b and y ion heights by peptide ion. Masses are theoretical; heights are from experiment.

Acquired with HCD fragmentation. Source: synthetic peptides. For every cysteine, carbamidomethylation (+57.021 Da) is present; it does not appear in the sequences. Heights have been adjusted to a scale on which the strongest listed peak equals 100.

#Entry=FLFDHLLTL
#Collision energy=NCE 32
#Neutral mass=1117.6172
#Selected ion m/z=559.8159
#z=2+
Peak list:
132.102,82 y1;
261.160,52 b2;
330.661,5 b5(2+);
346.234,4 y3;
387.203,7 b6(2+);
429.740,19 y7(2+);
596.377,10 y5;
660.314,58 b5;
711.404,11 y6;
773.398,100 b6;
858.472,61 y7;
886.482,53 b7;
971.556,10 y8;
987.530,15 b8

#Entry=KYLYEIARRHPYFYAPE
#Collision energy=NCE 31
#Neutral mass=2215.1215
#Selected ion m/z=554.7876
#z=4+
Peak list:
148.060,6 y1;
245.113,100 y2;
292.166,3 b2;
316.150,2 y3;
530.956,3 b12(3+);
579.979,16 b13(3+);
634.333,45 b14(3+);
658.012,67 b15(3+);
665.873,1 b10(2+);
795.931,1 b12(2+);
869.465,8 b13(2+);
950.996,14 b14(2+);
986.515,1 b15(2+)

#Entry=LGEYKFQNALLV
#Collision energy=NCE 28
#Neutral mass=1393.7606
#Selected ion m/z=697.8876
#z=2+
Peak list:
118.086,3 y1;
171.113,8 b2;
231.170,75 y2;
300.155,13 b3;
344.254,4 y3;
463.219,11 b4;
490.745,25 b8(2+);
526.264,100 b9(2+);
582.806,31 b10(2+);
591.314,8 b5;
639.348,6 b11(2+);
738.382,5 b6;
866.441,10 b7;
932.556,2 y8;
980.484,7 b8;
1051.521,50 b9;
1095.620,2 y9;
1164.605,71 b10;
1277.689,4 b11;
1281.684,2 y11

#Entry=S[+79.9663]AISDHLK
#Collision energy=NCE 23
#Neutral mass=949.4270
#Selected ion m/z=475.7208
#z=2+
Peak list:
147.113,16 y1;
239.043,7 b2;
260.197,8 y2;
352.127,21 b3;
356.703,29 y6(2+);
392.222,7 y7(2+);
397.256,6 y3;
512.283,8 y4;
599.315,100 y5;
712.399,28 y6;
783.436,6 y7;
804.329,4 b7

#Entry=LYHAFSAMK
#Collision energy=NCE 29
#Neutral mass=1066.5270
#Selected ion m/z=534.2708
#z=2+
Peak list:
147.113,14 y1;
277.155,4 b2;
278.153,5 y2;
349.190,3 y3;
396.197,100 y7(2+);
414.214,16 b3;
436.222,4 y4;
477.729,22 y8(2+);
485.251,4 b4;
583.291,13 y5;
632.319,2 b5;
654.328,33 y6;
719.351,2 b6;
790.388,6 b7;
791.387,32 y7;
921.429,2 b8;
954.450,4 y8

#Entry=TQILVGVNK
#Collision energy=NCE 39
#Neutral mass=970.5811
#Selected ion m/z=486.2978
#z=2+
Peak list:
147.113,9 y1;
230.114,100 b2;
261.156,62 y2;
343.198,16 b3;
360.224,10 y3;
417.246,49 y4;
516.314,30 y5;
612.372,2 b6;
629.398,26 y6;
742.482,20 y7

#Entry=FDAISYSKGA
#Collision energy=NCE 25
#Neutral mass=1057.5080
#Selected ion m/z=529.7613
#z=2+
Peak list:
147.076,4 y2;
263.103,52 b2;
275.171,5 y3;
334.140,66 b3;
362.203,11 y4;
363.195,1 y7(2+);
398.714,2 y8(2+);
447.224,13 b4;
485.237,1 b9(2+);
525.267,18 y5;
534.256,4 b5;
612.299,100 y6;
725.383,23 y7;
796.420,33 y8;
911.447,10 y9;
912.446,3 b8

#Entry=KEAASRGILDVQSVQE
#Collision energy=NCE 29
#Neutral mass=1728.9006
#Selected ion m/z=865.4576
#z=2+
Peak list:
148.060,8 y1;
258.145,6 b2;
276.119,86 y2;
329.182,9 b3;
375.187,14 y3;
462.219,11 y4;
521.288,34 b10(2+);
570.822,34 b11(2+);
590.278,14 y5;
634.852,80 b12(2+);
643.352,14 b6;
678.367,100 b13(2+);
689.346,9 y6;
727.902,82 b14(2+);
791.931,67 b15(2+);
801.410,6 y15(2+);
813.458,28 b8;
926.542,38 b9;
1041.569,91 b10;
1140.637,50 b11;
1268.696,46 b12;
1330.696,7 y12;
1355.728,19 b13;
1454.796,29 b14

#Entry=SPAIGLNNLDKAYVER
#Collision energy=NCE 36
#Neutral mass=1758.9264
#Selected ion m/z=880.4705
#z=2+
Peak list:
175.119,19 y1;
185.092,38 b2;
256.129,100 b3;
304.162,7 y2;
369.213,7 b4;
403.230,8 y3;
426.235,13 b5;
539.319,2 b6;
566.293,13 y4;
611.315,6 y10(2+);
637.330,17 y5;
667.857,4 y11(2+);
696.367,12 y12(2+);
752.910,11 y13(2+);
765.425,56 y6;
767.405,1 b8;
788.428,2 y14(2+);
836.954,4 y15(2+);
880.452,98 y7;
993.536,16 y8;
1107.579,17 y9;
1221.622,34 y10;
1334.706,11 y11;
1357.711,1 b13;
1391.728,47 y12;
1504.812,7 y13;
1575.849,5 y14

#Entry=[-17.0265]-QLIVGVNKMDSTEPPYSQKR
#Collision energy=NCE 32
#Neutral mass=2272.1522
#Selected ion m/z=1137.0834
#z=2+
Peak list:
175.119,16 y1;
303.214,4 y2;
338.207,21 b3;
431.272,5 y3;
437.276,23 b4;
494.297,41 b5;
518.305,8 y4;
593.366,7 b6;
681.368,2 y5;
707.409,1 b7;
778.421,8 y6;
783.883,4 y13(2+);
840.904,10 y14(2+);
875.473,100 y7;
890.438,2 y15(2+);
918.949,10 y16(2+);
966.544,6 b9;
968.483,8 y17(2+);
1004.516,9 y8;
1081.571,11 b10;
1105.564,9 y9;
1192.596,24 y10;
1307.623,21 y11;
1398.693,4 b13;
1438.663,22 y12;
1566.758,6 y13;
1680.801,9 y14;
1836.891,5 y16

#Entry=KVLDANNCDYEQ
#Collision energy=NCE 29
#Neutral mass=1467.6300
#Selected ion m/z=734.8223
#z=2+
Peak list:
147.076,100 y1;
228.171,5 b2;
276.119,15 y2;
341.255,14 b3;
378.206,2 b7(2+);
439.182,3 y3;
456.282,11 b4;
515.735,8 b9(2+);
527.319,11 b5;
641.362,5 b6;
714.240,3 y5;
755.405,5 b7;
915.435,6 b8;
1030.462,43 b9;
1193.526,26 b10;
1322.568,26 b11

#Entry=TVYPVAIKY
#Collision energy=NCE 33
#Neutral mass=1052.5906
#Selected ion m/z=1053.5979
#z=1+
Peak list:
201.123,41 b2;
310.176,67 y2;
364.187,44 b3;
423.260,20 y3;
461.239,32 b4;
494.297,32 y4;
560.308,17 b5;
631.345,68 b6;
690.419,100 y6;
744.429,25 b7;
853.482,38 y7

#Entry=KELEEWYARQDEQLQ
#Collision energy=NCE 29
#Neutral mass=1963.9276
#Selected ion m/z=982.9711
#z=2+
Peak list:
147.076,34 y1;
258.145,13 b2;
260.160,33 y2;
371.229,15 b3;
388.219,6 y3;
500.271,14 b4;
517.262,2 y4;
629.314,17 b5;
667.330,2 b10(2+);
724.844,26 b11(2+);
760.347,3 y6;
789.365,23 b12(2+);
815.393,14 b6;
853.394,100 b13(2+);
854.402,3 y13(2+);
909.936,84 b14(2+);
916.448,18 y7;
918.924,6 y14(2+);
978.457,9 b7;
987.485,27 y8;
1049.494,8 b8;
1150.549,35 y9;
1205.595,6 b9;
1333.654,3 b10;
1336.628,24 y10;
1448.680,10 b11;
1465.671,9 y11;
1577.723,3 b12;
1594.713,2 y12

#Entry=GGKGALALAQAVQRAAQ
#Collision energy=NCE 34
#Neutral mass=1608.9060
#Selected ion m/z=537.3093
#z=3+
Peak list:
147.076,8 y1;
218.114,2 y2;
243.145,5 b3;
278.166,4 b7(2+);
300.167,2 b4;
334.708,15 b8(2+);
336.693,1 y6(2+);
370.227,17 b9(2+);
371.204,12 b5;
372.212,2 y7(2+);
434.256,6 b10(2+);
445.252,13 y4;
469.775,6 b11(2+);
484.288,24 b6;
555.325,100 b7;
573.310,43 y5;
583.338,5 b13(2+);
661.389,6 b14(2+);
668.409,68 b8;
672.379,51 y6;
696.907,6 b15(2+);
732.426,4 b16(2+);
739.446,25 b9;
743.416,56 y7;
867.505,6 b10;
871.474,23 y8;
938.542,5 b11;
942.512,8 y9